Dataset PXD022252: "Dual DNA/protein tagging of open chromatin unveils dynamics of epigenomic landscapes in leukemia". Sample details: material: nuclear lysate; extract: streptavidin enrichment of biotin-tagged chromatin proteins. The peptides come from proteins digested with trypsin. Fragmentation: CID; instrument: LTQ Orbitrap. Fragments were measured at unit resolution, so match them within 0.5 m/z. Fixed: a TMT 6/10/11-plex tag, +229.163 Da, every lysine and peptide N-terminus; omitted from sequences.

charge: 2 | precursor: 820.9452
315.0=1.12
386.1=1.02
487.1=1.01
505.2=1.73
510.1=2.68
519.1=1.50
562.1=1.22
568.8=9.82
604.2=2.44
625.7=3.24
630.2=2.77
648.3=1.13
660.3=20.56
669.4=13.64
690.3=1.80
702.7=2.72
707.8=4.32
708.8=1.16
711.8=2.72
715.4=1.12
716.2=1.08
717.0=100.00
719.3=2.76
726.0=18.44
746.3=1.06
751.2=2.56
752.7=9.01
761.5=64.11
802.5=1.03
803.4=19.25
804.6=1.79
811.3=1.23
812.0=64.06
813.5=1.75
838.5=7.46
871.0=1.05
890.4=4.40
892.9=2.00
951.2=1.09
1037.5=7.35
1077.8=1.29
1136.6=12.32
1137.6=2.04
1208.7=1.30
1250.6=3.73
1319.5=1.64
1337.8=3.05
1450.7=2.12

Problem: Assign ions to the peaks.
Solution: 812.0 -> prec-H2O 2+, 803.4 -> b_5, 1136.6 -> b_8, 838.5 -> y_8, 1037.5 -> b_7, 890.4 -> b_6, 1250.6 -> b_9, 604.2 -> y_6, 1450.7 -> b_11, 1137.6 -> b_8 M+1, 690.3 -> b_4, 804.6 -> b_5 M+1, 505.2 -> y_5

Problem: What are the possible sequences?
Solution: GFQQISFVNSIAT
ID confidence: confident

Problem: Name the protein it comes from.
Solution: DNA topoisomerase 2-alpha (TOP2A, P11388), residues 307 to 319 (other genes whose proteins hold it: 1).

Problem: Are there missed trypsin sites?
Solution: There are none.

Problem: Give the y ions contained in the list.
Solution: y5, y6 and y8.

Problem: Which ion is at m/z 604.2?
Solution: The peak at m/z 604.2 is the ion y_6, which here means the last 6 residues (VNSIAT), charge 1+.